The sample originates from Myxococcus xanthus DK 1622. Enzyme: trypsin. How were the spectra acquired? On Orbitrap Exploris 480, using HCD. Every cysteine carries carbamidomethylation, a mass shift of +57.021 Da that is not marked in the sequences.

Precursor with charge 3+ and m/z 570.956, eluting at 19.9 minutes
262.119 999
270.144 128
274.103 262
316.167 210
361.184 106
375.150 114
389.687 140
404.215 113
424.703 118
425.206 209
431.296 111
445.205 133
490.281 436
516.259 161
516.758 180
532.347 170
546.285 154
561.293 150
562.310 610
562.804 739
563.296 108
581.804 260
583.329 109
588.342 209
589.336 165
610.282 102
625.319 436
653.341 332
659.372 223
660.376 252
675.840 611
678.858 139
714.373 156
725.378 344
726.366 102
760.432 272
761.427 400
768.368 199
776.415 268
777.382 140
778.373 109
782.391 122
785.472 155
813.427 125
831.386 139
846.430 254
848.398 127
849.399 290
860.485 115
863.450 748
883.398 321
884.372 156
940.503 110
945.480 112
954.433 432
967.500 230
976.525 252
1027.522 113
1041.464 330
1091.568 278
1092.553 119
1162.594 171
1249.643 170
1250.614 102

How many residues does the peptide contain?
Its length is 16 residues.

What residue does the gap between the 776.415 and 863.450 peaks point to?
The interval measures 87.035 and matches serine (S), residue mass 87.032.

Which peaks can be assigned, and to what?
431.30  y4
532.35  y5 +T
776.42  y7 +DE
863.45  y8 +S
976.53  y9 +L
1091.57  y10 +D
546.29  y10(2+)
1162.59  y11 +A
581.80  y11(2+)
1249.64  y12 +S
625.32  y12(2+)
675.84  y13(2+) +T
725.38  y14(2+) +V
782.39  y15(2+) +N
262.12  b2 +FN
361.18  b3 +V
846.43  y8-NH3
445.21  b4-NH3
831.39  b8-NH3
274.10  internal-SAD
375.15  internal-TSAD

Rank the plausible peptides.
{"FNVTSADLSDETGKVK": "99%"}

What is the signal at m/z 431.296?
The peak at m/z 431.296 comes from y4, that is, the last 4 residues (GKVK), charge 1+.

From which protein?
CDP-diacylglycerol--serine O-phosphatidyltransferase (BHS09_14025, A0AAE6FZ51), residues 133 to 148.

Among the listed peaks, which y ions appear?
y4, y5, y7, y8, y9, y10, y11, y12, y13, y14 and y15.

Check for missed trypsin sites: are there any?
1 left uncut: after K14.